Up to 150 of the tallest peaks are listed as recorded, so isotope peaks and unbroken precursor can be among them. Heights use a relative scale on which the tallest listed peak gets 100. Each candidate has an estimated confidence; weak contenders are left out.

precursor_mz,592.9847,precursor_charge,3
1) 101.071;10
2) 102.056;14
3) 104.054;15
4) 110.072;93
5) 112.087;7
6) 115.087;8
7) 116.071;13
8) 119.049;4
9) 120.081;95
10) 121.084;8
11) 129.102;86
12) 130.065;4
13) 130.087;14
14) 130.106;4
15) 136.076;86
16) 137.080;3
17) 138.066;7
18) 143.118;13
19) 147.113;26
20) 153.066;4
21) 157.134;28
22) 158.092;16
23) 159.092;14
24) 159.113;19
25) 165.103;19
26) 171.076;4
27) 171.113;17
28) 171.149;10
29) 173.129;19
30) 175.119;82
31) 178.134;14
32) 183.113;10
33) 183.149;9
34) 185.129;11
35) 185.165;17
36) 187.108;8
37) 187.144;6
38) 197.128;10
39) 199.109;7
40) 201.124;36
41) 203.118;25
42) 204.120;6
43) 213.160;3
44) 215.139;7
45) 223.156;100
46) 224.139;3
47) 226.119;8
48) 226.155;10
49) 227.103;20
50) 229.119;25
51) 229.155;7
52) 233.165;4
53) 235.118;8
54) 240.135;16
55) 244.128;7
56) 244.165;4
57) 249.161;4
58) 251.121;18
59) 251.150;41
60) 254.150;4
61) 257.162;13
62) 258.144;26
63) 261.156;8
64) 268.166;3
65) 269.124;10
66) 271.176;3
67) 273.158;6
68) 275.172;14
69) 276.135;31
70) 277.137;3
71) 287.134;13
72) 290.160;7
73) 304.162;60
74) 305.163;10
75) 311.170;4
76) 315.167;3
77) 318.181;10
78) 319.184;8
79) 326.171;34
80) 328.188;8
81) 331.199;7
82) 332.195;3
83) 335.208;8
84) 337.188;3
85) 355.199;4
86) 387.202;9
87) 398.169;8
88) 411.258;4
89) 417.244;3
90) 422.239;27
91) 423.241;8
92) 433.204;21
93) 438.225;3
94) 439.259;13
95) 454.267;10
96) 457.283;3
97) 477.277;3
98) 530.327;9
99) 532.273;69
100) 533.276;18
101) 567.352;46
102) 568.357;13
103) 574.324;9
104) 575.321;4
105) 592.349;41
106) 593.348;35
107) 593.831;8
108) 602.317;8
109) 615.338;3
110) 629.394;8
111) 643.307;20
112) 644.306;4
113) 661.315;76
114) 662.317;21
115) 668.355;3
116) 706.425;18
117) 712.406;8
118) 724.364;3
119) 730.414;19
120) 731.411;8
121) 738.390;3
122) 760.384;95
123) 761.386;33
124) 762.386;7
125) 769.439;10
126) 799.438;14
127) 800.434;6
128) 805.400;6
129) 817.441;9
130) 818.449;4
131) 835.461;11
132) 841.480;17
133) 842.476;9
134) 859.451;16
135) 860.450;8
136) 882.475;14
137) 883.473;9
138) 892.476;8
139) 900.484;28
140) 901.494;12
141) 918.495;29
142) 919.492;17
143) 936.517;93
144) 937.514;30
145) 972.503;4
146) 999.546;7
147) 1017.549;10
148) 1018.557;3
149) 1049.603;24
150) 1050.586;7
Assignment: KPEVLYSTVVEVEER (99%)
PTMs: none
Molecular formula: C79H129N19O27
Error: +1.0 ppm
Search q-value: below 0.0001
Source protein: 5-oxoprolinase (NCU04569, V5INS7)
Protein's organism: Neurospora crassa
Precursor neutral mass: 1775.932 Da
Residues the ladder does not order: K1-P2
What each peak is:
* 760.384 = y6
* 136.076 = Imm-Y
* 175.119 = y1
* 661.315 = y5
* 532.273 = y4
* 304.162 = y2
* 567.352 = b5
* 326.171 = PEV internal
* 761.386 = y6 isotope
* 918.495 = b8
* 900.484 = b8-H2O
* 433.204 = y3
* 662.317 = y5 isotope
* 643.307 = y5-H2O
* 730.414 = b6
* 533.276 = y4 isotope
* 919.492 = b8 isotope
* 859.451 = y7
* 158.092 = y1-NH3
* 275.172 = b5-H2O++
* 102.056 = Imm-E
* 799.438 = b7-H2O
* 568.357 = b5 isotope
* 287.134 = y2-NH3
* 901.494 = b8-H2O isotope
* 226.155 = b2
* 305.163 = y2 isotope
* 454.267 = b4
* 817.441 = b7
* 731.411 = b6 isotope
* 712.406 = b6-H2O
* 328.188 = VVE internal
* 602.317 = PEVLY internal
* 860.450 = y7 isotope
* 999.546 = b9-H2O
* 762.386 = y6 2nd isotope
* 112.087 = Imm-R-NH3
* 800.434 = b7-H2O isotope
* 644.306 = y5-H2O isotope
* 818.449 = b7 isotope
* 355.199 = b3
* 137.080 = Imm-Y isotope
* 337.188 = b3-H2O

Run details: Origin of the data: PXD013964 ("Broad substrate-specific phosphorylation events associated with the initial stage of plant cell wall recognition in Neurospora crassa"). Taxonomy: Neurospora crassa. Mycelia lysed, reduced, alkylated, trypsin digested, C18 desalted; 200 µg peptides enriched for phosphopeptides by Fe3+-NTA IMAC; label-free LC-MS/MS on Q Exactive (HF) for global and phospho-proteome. Sample details: strain: FGSC 2489; genotype: wild type; medium: Vogel's salts, pre-grown on 2% sucrose; treatment: D-galacturonic acid + L-rhamnose; dose: 1 mM each; time: 2 minute. The proteins underwent trypsin digestion.